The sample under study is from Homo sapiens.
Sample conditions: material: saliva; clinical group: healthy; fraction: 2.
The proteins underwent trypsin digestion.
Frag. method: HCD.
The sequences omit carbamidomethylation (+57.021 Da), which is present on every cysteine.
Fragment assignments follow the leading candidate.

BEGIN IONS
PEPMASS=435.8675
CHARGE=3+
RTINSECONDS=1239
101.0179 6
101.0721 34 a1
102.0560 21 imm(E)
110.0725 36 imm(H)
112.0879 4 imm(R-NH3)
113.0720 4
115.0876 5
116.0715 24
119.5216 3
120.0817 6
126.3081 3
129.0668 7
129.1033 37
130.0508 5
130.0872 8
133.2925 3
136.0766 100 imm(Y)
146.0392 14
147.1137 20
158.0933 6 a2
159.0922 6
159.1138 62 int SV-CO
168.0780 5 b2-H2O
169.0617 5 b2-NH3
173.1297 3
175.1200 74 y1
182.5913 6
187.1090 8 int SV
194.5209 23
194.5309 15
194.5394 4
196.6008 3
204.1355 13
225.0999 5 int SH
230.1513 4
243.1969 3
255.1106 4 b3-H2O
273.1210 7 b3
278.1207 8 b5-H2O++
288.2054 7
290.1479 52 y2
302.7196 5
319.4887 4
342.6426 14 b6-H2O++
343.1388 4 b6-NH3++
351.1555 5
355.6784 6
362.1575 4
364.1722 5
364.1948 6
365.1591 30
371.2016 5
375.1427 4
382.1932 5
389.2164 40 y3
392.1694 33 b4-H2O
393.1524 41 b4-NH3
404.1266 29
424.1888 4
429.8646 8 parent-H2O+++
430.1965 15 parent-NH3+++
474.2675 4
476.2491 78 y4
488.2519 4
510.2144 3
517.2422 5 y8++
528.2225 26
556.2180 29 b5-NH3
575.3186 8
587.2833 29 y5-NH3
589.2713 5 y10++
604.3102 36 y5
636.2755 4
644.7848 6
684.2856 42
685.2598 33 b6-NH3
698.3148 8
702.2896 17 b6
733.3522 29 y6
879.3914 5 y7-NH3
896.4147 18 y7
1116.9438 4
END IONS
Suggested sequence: QGSHYEQSVDR, probability 0.99
PTMs: none
Calculated mass: 1304.5745 Da
Precursor error: +4.7 ppm
Share of listed intensity explained: 66%
Bonds covered: 9 of 10
Taxon: Homo sapiens